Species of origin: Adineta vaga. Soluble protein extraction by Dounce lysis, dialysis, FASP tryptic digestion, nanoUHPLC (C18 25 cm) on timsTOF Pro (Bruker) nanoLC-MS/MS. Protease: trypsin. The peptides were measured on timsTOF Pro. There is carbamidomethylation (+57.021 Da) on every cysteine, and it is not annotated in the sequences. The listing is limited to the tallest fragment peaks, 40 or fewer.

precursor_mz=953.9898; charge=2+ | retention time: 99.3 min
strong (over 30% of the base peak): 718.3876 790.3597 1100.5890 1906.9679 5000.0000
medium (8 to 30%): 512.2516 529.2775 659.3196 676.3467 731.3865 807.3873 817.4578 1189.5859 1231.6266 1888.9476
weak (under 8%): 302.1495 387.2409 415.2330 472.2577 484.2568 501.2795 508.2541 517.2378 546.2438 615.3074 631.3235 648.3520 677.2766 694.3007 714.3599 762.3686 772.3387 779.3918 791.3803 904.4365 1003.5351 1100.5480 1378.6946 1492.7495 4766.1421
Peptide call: GPFLNFMPWVPIFADR (confidence 99%)
Modifications: none | Elemental formula: C94H131N21O20S | Monoisotopic mass: 1905.9600 Da | Precursor error: +2.6 ppm | Cleavages seen: 9 of 15 | Neutral mass: 1905.965 Da | Order taken from the database: G1-F3, P11-I12, F13-R16
Fragment assignments:
- precursor, 1906.9679
- y9, 1100.5890
- y6, 718.3876
- b7-NH3, 790.3597
- b7, 807.3873
- b6-NH3, 659.3196
- y10, 1231.6266
- b6, 676.3467
- b5-NH3, 512.2516
- b5, 529.2775
- b10, 1189.5859
- y7, 817.4578
- a7, 779.3918
- a6, 648.3520
- y4, 508.2541
- a4, 387.2409
- y11, 1378.6946
- y8, 1003.5351
- b4, 415.2330
- b3, 302.1495
- y12, 1492.7495
- b8, 904.4365
- internal-PFLN, 472.2577
- a5, 501.2795